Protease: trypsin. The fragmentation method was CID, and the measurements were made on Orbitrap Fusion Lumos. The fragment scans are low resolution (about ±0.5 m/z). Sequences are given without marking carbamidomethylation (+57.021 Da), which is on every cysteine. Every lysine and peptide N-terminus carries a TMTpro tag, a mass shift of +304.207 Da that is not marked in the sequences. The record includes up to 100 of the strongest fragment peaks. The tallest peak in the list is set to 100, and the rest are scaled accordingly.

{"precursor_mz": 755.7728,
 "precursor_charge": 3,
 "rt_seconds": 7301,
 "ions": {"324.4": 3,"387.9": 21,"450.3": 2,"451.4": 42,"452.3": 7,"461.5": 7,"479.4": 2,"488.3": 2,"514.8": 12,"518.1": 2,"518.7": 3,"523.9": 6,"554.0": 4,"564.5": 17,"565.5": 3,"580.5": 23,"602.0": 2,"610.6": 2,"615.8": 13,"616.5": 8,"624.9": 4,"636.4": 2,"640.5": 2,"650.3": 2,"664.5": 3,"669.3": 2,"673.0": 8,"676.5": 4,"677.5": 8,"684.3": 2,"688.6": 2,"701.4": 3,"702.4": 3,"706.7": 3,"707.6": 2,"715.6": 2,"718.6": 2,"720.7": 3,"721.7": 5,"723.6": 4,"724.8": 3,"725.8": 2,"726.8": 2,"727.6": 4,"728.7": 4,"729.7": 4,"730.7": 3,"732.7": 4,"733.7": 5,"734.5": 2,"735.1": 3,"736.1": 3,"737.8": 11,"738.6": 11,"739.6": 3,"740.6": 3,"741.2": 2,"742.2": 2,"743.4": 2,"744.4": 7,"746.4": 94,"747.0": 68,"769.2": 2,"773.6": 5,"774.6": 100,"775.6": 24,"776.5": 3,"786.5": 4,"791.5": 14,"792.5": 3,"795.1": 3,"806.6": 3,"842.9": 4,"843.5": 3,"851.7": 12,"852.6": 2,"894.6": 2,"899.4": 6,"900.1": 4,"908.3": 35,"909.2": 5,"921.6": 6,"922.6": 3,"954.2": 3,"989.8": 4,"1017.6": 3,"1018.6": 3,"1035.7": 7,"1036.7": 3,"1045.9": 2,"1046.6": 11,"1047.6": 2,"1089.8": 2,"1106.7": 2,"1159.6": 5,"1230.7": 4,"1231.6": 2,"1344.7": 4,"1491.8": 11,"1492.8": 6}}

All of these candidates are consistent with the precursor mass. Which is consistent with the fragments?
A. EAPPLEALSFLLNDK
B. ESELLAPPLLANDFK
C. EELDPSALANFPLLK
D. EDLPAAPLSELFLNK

(C)

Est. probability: 99%
Peak assignments: [(387.9, "y4++"), (451.4, "y1"), (452.3, "y1 13C"), (514.8, "b7-H2O++"), (523.9, "b7++"), (554.0, "y7++"), (564.5, "y2"), (565.5, "y2 13C"), (580.5, "b8++"), (615.8, "b9++"), (673.0, "b10++"), (676.5, "b3"), (677.5, "y3"), (737.8, "y11++ or b11-H2O++"), (746.4, "b11++"), (774.6, "y4"), (775.6, "y4 13C"), (791.5, "b4"), (792.5, "b4 13C"), (851.7, "b13++"), (908.3, "b14++"), (921.6, "y5"), (922.6, "y5 13C"), (1035.7, "y6"), (1036.7, "y6 13C"), (1046.6, "b7"), (1047.6, "b7 13C"), (1106.7, "y7"), (1159.6, "b8"), (1230.7, "b9"), (1231.6, "b9 13C"), (1344.7, "b10"), (1491.8, "b11"), (1492.8, "b11 13C")]